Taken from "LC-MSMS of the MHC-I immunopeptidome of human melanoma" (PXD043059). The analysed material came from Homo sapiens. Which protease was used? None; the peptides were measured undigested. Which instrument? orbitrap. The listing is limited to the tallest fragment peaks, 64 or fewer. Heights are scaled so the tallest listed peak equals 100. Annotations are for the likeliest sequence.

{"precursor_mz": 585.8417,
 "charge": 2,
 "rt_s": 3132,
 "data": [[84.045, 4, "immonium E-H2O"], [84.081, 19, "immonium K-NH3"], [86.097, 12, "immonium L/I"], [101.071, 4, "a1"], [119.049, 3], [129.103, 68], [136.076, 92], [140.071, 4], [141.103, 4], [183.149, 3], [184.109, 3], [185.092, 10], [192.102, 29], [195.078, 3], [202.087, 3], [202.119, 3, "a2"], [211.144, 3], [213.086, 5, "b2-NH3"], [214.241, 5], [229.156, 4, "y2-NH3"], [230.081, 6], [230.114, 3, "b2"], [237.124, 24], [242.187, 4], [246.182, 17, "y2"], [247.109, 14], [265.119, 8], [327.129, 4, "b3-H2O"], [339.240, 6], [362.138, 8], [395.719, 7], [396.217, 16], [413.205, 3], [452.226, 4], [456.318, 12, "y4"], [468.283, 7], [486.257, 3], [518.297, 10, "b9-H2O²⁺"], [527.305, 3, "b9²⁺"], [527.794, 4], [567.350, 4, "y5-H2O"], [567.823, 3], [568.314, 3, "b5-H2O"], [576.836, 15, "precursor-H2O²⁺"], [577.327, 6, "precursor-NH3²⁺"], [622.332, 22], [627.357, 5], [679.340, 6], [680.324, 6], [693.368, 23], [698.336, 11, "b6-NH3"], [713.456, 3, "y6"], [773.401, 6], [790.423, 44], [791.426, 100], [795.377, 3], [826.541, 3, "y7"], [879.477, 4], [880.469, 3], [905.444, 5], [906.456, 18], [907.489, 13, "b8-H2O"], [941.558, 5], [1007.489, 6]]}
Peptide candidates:
#1 QTDLKEPLKV 99%
Modified residues: none | Precursor error: +2.8 ppm | Order not fixed by the main ion series: Q1-T2, K5-E6, P7-L8
Probable second peptide in the scan: YTDPAGLRNY/2 at m/z 585.29, with b2 at 265.119, y3 at 452.226, y5 at 622.332, y6 at 693.368, y7 at 790.423, y8 at 905.444